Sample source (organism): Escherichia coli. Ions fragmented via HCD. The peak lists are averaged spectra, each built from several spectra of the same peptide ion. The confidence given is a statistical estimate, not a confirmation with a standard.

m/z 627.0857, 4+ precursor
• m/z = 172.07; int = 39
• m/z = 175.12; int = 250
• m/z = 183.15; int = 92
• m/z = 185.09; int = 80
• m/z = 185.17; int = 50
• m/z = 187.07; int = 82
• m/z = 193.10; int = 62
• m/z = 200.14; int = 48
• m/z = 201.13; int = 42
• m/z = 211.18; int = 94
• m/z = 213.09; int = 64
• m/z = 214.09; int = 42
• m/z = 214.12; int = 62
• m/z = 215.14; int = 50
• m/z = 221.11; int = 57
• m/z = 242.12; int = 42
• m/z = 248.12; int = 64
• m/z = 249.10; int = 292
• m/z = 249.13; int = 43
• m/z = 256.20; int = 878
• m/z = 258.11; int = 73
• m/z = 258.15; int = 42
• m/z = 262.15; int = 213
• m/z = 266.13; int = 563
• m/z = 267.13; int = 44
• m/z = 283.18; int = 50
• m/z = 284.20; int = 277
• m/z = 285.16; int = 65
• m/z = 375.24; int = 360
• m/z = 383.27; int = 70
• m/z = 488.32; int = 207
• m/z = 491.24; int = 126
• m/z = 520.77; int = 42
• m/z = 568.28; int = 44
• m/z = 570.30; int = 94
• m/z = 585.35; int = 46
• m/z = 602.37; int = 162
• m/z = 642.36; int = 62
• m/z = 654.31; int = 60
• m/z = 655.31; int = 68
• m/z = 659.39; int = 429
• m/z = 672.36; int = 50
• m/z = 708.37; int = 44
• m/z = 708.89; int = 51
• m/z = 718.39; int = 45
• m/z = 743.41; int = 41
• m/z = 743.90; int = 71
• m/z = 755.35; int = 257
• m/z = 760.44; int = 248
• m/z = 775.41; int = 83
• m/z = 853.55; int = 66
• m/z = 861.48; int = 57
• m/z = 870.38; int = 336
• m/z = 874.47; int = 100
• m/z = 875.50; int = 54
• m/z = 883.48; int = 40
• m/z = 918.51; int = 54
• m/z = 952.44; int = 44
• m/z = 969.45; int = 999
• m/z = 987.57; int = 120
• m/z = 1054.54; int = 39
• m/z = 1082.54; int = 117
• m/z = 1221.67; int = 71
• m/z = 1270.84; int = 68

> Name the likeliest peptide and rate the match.
  HQPLLEQH[Carbamidomethyl]VLYATGTTGNLISR (0.85)
  HQPLLE[Carbamidomethyl]QHVLYATGTTGNLISR (0.10)

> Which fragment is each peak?
y1: 175.12
y2: 262.15
y3: 375.24
y4: 488.32
y5: 602.37
y6: 659.39
y7: 760.44
y8: 861.48
y9: 918.51
b2: 266.13
b6: 718.39
b8++: 520.77
b9++: 570.30
b11++: 708.37
b12++: 743.90
y5-NH3: 585.35
y6-NH3: 642.36
y7-NH3: 743.41
b2-H2O: 248.12
b2-NH3: 249.10
internal GNL: 285.16
internal PLLEQH[Carbamidomethyl]: 775.41

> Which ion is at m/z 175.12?
m/z 175.12 is identified as y1, representing the last residue (R), charge 1+.

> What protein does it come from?
Methylglyoxal synthase (mgsA, P0A731), residues 33 to 54.